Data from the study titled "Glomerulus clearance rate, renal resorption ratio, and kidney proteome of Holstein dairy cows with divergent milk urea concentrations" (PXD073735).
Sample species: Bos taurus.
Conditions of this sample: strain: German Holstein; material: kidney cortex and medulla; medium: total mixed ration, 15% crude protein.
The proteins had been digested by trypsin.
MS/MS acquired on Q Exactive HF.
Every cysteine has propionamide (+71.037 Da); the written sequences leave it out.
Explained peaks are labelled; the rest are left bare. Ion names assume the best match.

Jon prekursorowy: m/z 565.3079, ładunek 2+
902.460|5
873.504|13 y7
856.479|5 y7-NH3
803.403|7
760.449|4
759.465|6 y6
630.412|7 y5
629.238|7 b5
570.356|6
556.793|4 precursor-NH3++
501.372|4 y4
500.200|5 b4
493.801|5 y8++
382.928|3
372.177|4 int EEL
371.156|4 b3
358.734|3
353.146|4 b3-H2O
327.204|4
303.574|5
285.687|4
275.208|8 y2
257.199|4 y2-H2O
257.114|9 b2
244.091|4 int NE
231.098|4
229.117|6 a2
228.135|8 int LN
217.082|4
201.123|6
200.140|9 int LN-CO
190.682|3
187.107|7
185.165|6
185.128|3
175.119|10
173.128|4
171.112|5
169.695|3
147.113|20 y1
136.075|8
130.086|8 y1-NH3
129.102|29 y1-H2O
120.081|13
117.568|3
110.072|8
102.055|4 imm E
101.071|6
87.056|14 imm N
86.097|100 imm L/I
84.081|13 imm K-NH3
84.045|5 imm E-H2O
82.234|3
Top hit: (+27.99)-DLNEELLKK
Chance of being right: 0.85
Other candidates: anything else [0.15]
Explained intensity: 70% | Bond coverage: 7 of 8 | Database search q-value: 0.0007 | Source protein: 3-oxoacyl-[acyl-carrier-protein] reductase (CBR4, A4IFA7) | Residues: 188-196 | Organism: Bos taurus | Measured neutral mass: 1128.601 Da